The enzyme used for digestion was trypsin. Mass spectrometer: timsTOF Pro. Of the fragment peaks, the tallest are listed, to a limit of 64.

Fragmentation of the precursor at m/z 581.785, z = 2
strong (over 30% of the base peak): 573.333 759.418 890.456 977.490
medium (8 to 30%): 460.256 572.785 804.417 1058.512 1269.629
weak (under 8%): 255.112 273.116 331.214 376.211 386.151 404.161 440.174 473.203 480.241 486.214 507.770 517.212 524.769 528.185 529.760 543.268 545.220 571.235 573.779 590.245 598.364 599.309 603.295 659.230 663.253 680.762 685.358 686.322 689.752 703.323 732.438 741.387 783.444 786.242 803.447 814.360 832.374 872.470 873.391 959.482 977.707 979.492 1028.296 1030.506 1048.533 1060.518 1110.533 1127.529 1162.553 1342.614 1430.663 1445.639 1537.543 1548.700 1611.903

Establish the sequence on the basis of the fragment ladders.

Precursor neutral mass is 1161.555 Da (m/z 581.785, charge state 2+).

y series, C-terminal end first, starting from the mass of water plus a proton (19.018):
y? 331.214: +312.196 = possibly R + R
y? 460.256: +129.042 = E
y? 573.333: +113.077 = L/I
y? 759.418: +186.085 = W
y? 890.456: +131.038 = M
y? 977.490: +87.034 = S
y? 1048.533: +71.043 = A
The last y ion falls 114.03 short of MH+, which corresponds to N

b ions, from the N-terminus, starting at a proton (1.007):
b? 273.116: +272.109 = an unread stretch
b? 404.161: +131.045 = M
b? 590.245: +186.084 = W
b? 703.323: +113.078 = L/I
b? 832.374: +129.051 = E
What remains between the final b ion and the whole peptide (MH+, less water)? 312.18 = an unread stretch

That gives NASMWLE<gap 312.196>; these steps do not settle the rest. L stands for leucine or isoleucine, which have the same mass.

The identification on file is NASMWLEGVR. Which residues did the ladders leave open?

- GVR: calculated 312.191, observed 312.196
The peptide's calculated mass is 1161.560 Da.

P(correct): 99%
Peak annotations:
| m/z | ion |
|---|---|
| 255.112 | b3-H2O |
| 273.116 | b3 |
| 331.214 | y3 |
| 386.151 | b4-H2O |
| 404.161 | b4 |
| 460.256 | y4 |
| 480.241 | y8-H2O++ |
| 524.769 | y9++ |
| 572.785 | precursor-H2O++ |
| 573.333 | y5 |
| 590.245 | b5 |
| 703.323 | b6 |
| 759.418 | y6 |
| 814.360 | b7-H2O |
| 832.374 | b7 |
| 890.456 | y7 |
| 959.482 | y8-H2O |
| 977.490 | y8 |
| 1030.506 | y9-H2O |
| 1048.533 | y9 |